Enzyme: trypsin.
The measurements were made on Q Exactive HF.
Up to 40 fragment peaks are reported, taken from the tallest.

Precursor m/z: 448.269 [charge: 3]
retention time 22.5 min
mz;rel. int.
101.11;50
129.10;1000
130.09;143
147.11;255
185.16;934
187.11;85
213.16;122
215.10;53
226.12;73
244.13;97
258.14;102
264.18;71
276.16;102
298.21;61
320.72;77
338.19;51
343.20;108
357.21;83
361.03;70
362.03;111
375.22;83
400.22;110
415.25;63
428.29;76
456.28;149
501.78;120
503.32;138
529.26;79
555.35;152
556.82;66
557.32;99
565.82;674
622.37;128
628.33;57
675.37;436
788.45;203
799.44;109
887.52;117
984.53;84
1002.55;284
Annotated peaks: 101.11 (imm K), 129.10 (y1-H2O), 130.09 (y1-NH3), 147.11 (y1), 185.16 (a2), 187.11 (internal DV-CO), 213.16 (b2), 215.10 (internal DV), 244.13 (internal KD), 258.14 (y2-H2O), 276.16 (y2), 338.19 (y6++), 343.20 (internal KDV), 357.21 (y3-H2O), 375.22 (y3), 400.22 (internal GDKV), 415.25 (y11+++), 428.29 (a4), 456.28 (b4), 501.78 (y9++), 503.32 (y4), 555.35 (b5), 556.82 (y10-H2O++), 557.32 (y10-NH3++), 565.82 (y10++), 622.37 (y11++), 675.37 (y6), 788.45 (y7), 887.52 (y8), 984.53 (y9-H2O), 1002.55 (y9)
Proposed sequence: VIKDVLGDKVEK (firm)
Monoisotopic mass: 1341.7868 Da
Share of listed intensity explained: 90%
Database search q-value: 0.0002